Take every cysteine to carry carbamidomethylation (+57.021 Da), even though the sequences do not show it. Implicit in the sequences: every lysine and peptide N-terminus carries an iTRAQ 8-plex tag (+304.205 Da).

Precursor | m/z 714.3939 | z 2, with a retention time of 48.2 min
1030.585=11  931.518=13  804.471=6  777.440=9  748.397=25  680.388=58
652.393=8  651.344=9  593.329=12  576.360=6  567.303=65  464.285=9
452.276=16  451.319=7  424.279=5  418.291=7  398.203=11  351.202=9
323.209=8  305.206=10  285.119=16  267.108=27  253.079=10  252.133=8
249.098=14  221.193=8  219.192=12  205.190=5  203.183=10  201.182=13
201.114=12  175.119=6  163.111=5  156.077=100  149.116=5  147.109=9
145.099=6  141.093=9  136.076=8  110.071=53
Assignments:
156.08,y1 +H
285.12,y2 +E
398.20,y3 +L
651.34,y6 +PGV
748.40,y7 +P
452.28,b1 +F
567.30,b2 +D
680.39,b3 +L
777.44,b4 +P
931.52,b6 +PG
1030.59,b7 +V
267.11,y2-18
652.39,a3
252.13,PPG internal
351.20,PPGV internal
464.29,PPGVL internal
593.33,PPGVLE internal
110.07,imm H
Top hit: FDLPPGVLEH, confident, 99%
Mass error: -2.2 ppm
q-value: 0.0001
Observed mass: 1426.773 Da
Order not fixed by the main ion series: P5-G6

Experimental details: Material from Penaeus vannamei was analysed. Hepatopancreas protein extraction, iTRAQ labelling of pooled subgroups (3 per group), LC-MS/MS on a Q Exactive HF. Sample conditions: material: hepatopancreas; treatment: white spot syndrome virus infection; time: 12 h post infection. The proteins were cleaved with trypsin. Instrument = Q Exactive HF.